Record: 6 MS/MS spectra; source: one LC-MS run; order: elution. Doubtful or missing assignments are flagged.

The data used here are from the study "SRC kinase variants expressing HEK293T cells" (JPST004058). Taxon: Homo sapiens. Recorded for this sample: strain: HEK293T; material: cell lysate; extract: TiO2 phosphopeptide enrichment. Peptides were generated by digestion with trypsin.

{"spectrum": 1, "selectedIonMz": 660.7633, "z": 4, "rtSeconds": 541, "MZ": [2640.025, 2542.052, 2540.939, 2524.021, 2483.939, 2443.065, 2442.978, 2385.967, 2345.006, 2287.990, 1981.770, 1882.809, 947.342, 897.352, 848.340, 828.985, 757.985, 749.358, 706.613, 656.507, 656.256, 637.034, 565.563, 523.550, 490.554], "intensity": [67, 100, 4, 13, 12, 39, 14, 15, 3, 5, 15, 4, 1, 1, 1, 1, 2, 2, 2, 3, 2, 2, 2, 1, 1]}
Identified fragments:
749.358  y(6)
2483.939  y(22)
2540.939  y(23)
2385.967  y(22)-98
2442.978  y(23)-98
897.352  b(18)-98(2+)
656.256  prec-18(4+)
656.507  prec-17(4+)
2640.025  prec
Potential peptides:
  VGPGNHGTEGS[Phospho]GGERHS[Phospho]DTDSDRR: doubtful
  VGPGNHGT[Phospho]EGSGGERHS[Phospho]DTDSDRR: doubtful
  VGPGNHGT[Phospho]EGS[Phospho]GGERHSDTDSDRR: doubtful
These differ only in where the modification sits.

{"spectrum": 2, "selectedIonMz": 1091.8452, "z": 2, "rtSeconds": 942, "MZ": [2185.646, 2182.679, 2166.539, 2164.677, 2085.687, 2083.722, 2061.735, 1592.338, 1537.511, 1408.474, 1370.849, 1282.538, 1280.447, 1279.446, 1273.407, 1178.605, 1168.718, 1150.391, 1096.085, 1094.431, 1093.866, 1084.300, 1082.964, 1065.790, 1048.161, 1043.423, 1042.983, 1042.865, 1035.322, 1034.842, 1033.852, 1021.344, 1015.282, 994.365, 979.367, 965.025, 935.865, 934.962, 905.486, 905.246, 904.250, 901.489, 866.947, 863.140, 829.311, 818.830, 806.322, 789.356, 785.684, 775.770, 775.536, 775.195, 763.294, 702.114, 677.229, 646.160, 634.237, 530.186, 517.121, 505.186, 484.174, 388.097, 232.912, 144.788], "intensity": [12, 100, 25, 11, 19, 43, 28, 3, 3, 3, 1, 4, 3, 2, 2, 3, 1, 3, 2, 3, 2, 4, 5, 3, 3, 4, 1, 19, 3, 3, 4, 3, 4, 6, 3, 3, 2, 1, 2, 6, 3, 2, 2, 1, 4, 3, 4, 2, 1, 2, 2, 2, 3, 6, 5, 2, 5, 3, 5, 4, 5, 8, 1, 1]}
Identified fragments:
517.121  y(4)
646.160  y(5)
775.195  y(6)
904.250  y(7)
505.186  b(4)
1021.344  b(8)
1150.391  b(9)
1279.446  b(10)
1408.474  b(11)
1537.511  b(12)
677.229  y(6)-98
1015.282  y(8)-18
1042.865  prec-98(2+)
2182.679  prec
1280.447  b(10) iso1
Potential peptides:
  S[Phospho]HVTEEEEEEEEEES[Phospho]DS: tentative
  SHVT[Phospho]EEEEEEEEEES[Phospho]DS: doubtful
  S[Phospho]HVTEEEEEEEEEESDS[Phospho]: doubtful
These differ only in where the modification sits.
Source protein: snRNA-activating protein complex subunit 5 (SNAPC5, O75971) | Protein positions: 82-98

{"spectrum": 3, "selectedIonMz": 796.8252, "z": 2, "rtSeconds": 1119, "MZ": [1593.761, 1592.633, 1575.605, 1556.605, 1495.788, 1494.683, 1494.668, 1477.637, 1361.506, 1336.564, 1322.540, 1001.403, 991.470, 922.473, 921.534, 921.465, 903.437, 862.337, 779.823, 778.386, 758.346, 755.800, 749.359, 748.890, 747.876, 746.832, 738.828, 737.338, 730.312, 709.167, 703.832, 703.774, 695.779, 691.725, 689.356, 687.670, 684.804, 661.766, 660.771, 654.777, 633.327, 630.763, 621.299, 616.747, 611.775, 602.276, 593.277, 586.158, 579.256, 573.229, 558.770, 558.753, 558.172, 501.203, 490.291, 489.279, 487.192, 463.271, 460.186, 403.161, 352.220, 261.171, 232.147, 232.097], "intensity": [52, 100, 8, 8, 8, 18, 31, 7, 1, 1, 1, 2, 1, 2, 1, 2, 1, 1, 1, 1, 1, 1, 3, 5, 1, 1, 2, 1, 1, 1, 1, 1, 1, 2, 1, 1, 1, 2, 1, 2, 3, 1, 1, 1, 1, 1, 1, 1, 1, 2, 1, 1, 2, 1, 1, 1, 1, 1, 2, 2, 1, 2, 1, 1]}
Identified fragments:
489.279  y(5)
633.327  y(7)
1001.403  y(11)
501.203  y(11)(2+)
573.229  y(13)(2+)
616.747  y(14)(2+)
703.774  y(16)(2+)
1361.506  b(15)
903.437  y(11)-98
487.192  b(5)-18
862.337  b(10)-98
1592.633  prec
Potential peptides:
  WSSSGSGS[Phospho]GSGSGSLGR: tentative
  WSSSGSGSGS[Phospho]GSGSLGR: doubtful
These differ only in where the modification sits.
Source protein: Palmitoyltransferase ZDHHC18 (ZDHHC18, Q9NUE0) | Protein positions: 48-64

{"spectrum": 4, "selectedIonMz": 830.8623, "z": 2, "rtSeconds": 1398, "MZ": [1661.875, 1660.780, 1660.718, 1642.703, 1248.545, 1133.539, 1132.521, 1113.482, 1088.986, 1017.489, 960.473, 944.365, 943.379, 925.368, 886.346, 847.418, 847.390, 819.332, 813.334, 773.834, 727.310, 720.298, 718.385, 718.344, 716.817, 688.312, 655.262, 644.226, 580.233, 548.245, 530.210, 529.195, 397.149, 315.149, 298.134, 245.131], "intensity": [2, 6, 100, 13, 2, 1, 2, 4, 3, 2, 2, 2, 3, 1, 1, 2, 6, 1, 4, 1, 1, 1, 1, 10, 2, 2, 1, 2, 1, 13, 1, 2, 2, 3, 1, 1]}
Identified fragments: none
Potential peptides: unknown

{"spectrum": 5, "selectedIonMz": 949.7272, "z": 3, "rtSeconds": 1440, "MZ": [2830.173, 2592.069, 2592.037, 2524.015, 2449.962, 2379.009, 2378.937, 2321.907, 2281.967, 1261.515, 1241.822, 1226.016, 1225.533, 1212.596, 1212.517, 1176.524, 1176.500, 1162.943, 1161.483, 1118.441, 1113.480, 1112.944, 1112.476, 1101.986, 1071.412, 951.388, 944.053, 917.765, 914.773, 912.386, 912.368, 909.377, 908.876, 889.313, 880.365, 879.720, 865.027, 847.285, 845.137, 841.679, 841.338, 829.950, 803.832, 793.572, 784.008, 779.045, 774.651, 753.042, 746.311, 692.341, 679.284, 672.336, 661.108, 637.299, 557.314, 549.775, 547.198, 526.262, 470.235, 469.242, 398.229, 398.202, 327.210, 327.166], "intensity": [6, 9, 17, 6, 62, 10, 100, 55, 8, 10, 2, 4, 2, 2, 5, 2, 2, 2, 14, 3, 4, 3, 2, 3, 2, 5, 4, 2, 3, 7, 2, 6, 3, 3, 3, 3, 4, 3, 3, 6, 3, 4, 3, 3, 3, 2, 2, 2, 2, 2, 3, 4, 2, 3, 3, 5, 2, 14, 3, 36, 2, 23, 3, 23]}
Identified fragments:
557.314  y(4)
880.365  y(16)(2+)
908.876  y(17)(2+)
2321.907  y(22)
2378.937  y(23)
2449.962  y(24)
2592.037  y(26)
327.166  b(4)
398.202  b(5)
469.242  b(6)
526.262  b(7)
1112.476  y(22)-98(2+)
1176.500  y(24)-98(2+)
692.341  b(9)-98
944.053  prec-17(3+)
909.377  y(17)(2+) iso1
Potential peptides:
  [Acetyl]-AAAAAAGPS[Phospho]PGSGPGDS[Phospho]PEGPEGEAPERR: leaning
  [Acetyl]-AAAAAAGPSPGS[Phospho]GPGDS[Phospho]PEGPEGEAPERR: doubtful
These differ only in where the modification sits.
Source protein: Vacuolar protein sorting-associated protein 51 homolog (VPS51, Q9UID3) | Protein positions: 2-30

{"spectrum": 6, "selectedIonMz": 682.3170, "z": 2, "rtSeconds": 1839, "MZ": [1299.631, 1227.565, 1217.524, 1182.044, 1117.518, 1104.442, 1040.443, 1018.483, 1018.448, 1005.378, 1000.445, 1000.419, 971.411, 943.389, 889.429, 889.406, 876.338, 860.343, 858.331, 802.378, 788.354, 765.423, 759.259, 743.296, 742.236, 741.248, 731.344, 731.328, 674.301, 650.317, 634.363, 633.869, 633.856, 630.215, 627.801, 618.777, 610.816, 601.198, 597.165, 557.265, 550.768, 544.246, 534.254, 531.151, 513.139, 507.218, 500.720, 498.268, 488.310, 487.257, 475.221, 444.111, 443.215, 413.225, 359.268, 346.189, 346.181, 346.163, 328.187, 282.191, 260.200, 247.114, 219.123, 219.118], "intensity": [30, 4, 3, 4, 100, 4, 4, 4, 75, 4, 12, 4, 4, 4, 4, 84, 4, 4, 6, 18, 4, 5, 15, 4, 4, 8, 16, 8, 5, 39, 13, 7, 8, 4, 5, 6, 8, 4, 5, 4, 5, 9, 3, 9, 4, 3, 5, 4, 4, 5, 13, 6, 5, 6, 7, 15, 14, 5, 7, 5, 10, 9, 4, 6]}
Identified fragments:
260.200  y(2)
359.268  y(3)
488.310  y(4)
731.344  y(5)
802.378  y(6)
889.406  y(7)
1018.448  y(8)
1117.518  y(9)
247.114  b(2)
346.181  b(3)
475.221  b(4)
876.338  b(7)
1005.378  b(8)
1104.442  b(9)
1217.524  b(10)
1000.445  y(8)-18
500.720  y(8)-18(2+)
544.246  b(5)-18
858.331  b(7)-18
1040.443  b(9)-64
219.118  a(2)
650.317  prec-64(2+)
328.187  internal-VVE
531.151  internal-ESAY[Phospho]
Potential peptides:
  M[Oxidation]VVESAY[Phospho]EVIK: confident
Source protein: L-lactate dehydrogenase B chain (LDHB, P07195) | Protein positions: 234-244